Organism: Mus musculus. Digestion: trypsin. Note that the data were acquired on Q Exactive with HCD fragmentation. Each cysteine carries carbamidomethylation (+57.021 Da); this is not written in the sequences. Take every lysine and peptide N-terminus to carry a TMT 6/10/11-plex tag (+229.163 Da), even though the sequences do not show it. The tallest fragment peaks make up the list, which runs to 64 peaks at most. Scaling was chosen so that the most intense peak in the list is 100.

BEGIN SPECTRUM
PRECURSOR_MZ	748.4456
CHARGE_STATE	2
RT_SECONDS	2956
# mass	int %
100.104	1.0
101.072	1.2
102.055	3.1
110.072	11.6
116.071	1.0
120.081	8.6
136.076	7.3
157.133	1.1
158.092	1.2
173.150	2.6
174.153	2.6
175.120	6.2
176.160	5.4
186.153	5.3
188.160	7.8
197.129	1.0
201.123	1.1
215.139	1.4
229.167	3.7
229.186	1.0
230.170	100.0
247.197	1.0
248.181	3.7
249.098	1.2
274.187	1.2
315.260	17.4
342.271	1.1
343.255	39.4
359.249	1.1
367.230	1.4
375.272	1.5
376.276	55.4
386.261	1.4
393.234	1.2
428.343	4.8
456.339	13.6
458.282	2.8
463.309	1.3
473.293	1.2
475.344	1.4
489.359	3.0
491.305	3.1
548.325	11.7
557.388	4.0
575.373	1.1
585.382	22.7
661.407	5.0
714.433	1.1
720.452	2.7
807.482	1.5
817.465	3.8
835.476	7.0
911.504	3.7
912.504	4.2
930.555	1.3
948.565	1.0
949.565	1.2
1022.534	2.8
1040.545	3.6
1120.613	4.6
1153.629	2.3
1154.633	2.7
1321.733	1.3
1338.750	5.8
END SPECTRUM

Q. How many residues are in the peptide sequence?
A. 9 amino acid residues.

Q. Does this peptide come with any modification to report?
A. The answer is no.

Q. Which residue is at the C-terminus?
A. K (lysine).

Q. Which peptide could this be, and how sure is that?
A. {"LIEYSLGDK": "very high, 99%"}

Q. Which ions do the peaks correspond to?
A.
- tag ion, 230.170
- y1, 376.276
- b1, 343.255
- b3, 585.382
- a1, 315.260
- b2, 456.339
- y3, 548.325
- imm. Y, 136.076
- b5, 835.476
- y4, 661.407
- a2, 428.343
- b8, 1120.613
- y6 isotope, 912.504
- a3, 557.388
- b5-H2O, 817.465
- y6, 911.504
- y7, 1040.545
- imm. E, 102.055
- y2, 491.305
- y7-H2O, 1022.534
- y8 isotope, 1154.633
- y8, 1153.629
- a5, 807.482
- b6-H2O, 930.555
- b6 isotope, 949.565
- y2-H2O, 473.293
- y1-NH3, 359.249
- internal SL, 201.123
- b6, 948.565

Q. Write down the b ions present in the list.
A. b1, b2, b3, b5, b6 and b8.

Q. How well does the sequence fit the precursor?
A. m/z (calc) = 748.4422; error = +4.5 ppm.

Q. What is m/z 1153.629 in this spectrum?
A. m/z 1153.629 is due to y8, that is, the last 8 residues (IEYSLGDK), charge 1+.